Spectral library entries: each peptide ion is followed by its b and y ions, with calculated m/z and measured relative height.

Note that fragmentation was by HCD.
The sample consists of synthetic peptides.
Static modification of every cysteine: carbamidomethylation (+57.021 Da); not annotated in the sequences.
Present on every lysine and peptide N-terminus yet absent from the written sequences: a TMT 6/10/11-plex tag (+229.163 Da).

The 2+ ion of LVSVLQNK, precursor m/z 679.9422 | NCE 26
343.254 (rel. 1000) "b1";
376.276 (rel. 290) "y1";
442.323 (rel. 890) "b2";
490.319 (rel. 410) "y2";
529.355 (rel. 410) "b3";
618.377 (rel. 560) "y3";
628.423 (rel. 590) "b4";
731.461 (rel. 730) "y4";
741.507 (rel. 490) "b5";
830.530 (rel. 280) "y5";
869.566 (rel. 300) "b6";
917.562 (rel. 980) "y6";
983.609 (rel. 160) "b7";
1016.630 (rel. 790) "y7"

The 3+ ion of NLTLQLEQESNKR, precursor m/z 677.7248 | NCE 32
175.119 (rel. 400) "y1";
344.213 (rel. 600) "b1";
367.230 (rel. 800) "y4²⁺";
457.297 (rel. 400) "b2";
495.780 (rel. 1000) "y6²⁺";
558.345 (rel. 600) "b3";
671.429 (rel. 600) "b4";
737.415 (rel. 200) "y10²⁺";
787.939 (rel. 600) "y11²⁺";
799.488 (rel. 800) "b5";
844.481 (rel. 600) "y12²⁺";
912.572 (rel. 200) "b6";
929.028 (rel. 600) "b12²⁺";
1041.614 (rel. 400) "b7"

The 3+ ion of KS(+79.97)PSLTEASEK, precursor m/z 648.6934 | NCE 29
294.218 (rel. 90) "b1²⁺";
376.276 (rel. 240) "y1";
377.717 (rel. 1000) "b2²⁺";
469.759 (rel. 40) "b4²⁺";
505.318 (rel. 80) "y2";
526.301 (rel. 60) "b5²⁺";
576.825 (rel. 40) "b6²⁺";
592.350 (rel. 330) "y3";
595.827 (rel. 70) "y9²⁺";
641.346 (rel. 120) "b7²⁺";
663.387 (rel. 260) "y4";
676.865 (rel. 80) "b8²⁺";
784.902 (rel. 20) "b10²⁺";
792.430 (rel. 140) "y5";
893.478 (rel. 250) "y6";
1006.562 (rel. 90) "y7";
1190.647 (rel. 350) "y9"

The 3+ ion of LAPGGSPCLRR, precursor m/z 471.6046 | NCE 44
175.119 (rel. 490) "y1";
222.656 (rel. 30) "y3²⁺";
331.220 (rel. 20) "y2";
343.254 (rel. 530) "b1";
351.197 (rel. 140) "y5²⁺";
394.713 (rel. 30) "y6²⁺";
414.291 (rel. 1000) "b2";
423.224 (rel. 30) "y7²⁺";
444.304 (rel. 20) "y3";
451.735 (rel. 40) "y8²⁺";
500.261 (rel. 340) "y9²⁺";
511.344 (rel. 10) "b3";
535.780 (rel. 150) "y10²⁺";
568.366 (rel. 150) "b4";
604.335 (rel. 20) "y4";
619.847 (rel. 10) "b10²⁺";
625.387 (rel. 240) "b5";
701.388 (rel. 40) "y5";
712.419 (rel. 70) "b6";
845.441 (rel. 20) "y7";
902.463 (rel. 20) "y8";
999.515 (rel. 20) "y9"

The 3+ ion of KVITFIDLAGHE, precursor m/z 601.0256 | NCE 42
285.119 (rel. 200) "y2";
294.218 (rel. 90) "b1²⁺";
342.141 (rel. 80) "y3";
343.752 (rel. 120) "b2²⁺";
400.294 (rel. 160) "b3²⁺";
413.178 (rel. 40) "y4";
450.818 (rel. 280) "b4²⁺";
524.352 (rel. 270) "b5²⁺";
526.262 (rel. 20) "y5";
580.894 (rel. 100) "b6²⁺";
587.428 (rel. 40) "b1";
638.407 (rel. 1000) "b7²⁺";
686.497 (rel. 30) "b2";
694.950 (rel. 60) "b8²⁺";
730.468 (rel. 20) "b9²⁺";
799.581 (rel. 20) "b3";
900.628 (rel. 20) "b4";
1047.697 (rel. 20) "b5";
1275.808 (rel. 30) "b7"